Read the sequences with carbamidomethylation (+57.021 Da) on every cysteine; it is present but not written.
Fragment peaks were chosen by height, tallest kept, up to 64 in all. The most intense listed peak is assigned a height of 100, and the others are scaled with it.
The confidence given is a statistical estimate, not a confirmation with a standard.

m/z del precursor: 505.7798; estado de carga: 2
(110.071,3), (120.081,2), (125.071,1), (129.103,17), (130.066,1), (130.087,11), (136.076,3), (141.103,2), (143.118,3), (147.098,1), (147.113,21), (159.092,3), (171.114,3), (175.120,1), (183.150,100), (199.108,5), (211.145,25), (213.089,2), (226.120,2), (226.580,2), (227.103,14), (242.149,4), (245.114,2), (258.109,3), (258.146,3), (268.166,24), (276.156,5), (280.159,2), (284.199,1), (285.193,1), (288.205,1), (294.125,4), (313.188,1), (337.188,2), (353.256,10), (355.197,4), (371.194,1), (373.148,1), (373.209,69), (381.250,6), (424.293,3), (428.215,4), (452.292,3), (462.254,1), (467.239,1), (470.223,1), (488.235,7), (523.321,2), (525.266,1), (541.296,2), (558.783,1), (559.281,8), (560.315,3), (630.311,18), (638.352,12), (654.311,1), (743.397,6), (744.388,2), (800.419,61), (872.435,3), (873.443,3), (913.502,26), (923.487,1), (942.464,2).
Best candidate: PLGLAADPEK
Est. probability: 99%
Molecular formula: C45H75N11O15; Mass error: +0.6 ppm; Cleavages seen: 9 of 9; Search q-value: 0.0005; Precursor neutral mass: 1009.545 Da
Annotation:
a2	183.15
y3	373.21
y8	800.42
y9	913.50
b2	211.15
b3	268.17
y1	147.11
y6	630.31
y1-H2O	129.10
PE internal	227.10
b7	638.35
y1-NH3	130.09
a4	353.26
y4	488.24
b4	381.25
y7	743.40
PE-CO internal	199.11
y2	276.16
y3-H2O	355.20
GLA internal	242.15
b5	452.29
AAD internal	258.11
y2-H2O	258.15
LG internal	171.11
a5	424.29
LG-CO internal	143.12
b6	523.32
DP internal	213.09
GLAA internal	313.19
y4-H2O	470.22
LGL internal	284.20
LAAD internal	371.19

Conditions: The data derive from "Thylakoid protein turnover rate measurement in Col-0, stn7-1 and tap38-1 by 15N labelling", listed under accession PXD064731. The sample was obtained from Arabidopsis thaliana. Sample details: strain: Col-0; genotype: wild type; treatment: 15N metabolic labelling. Proteins were digested with trypsin. The peptide ions were fragmented by HCD; the mass spectrometer was Orbitrap Exploris 240.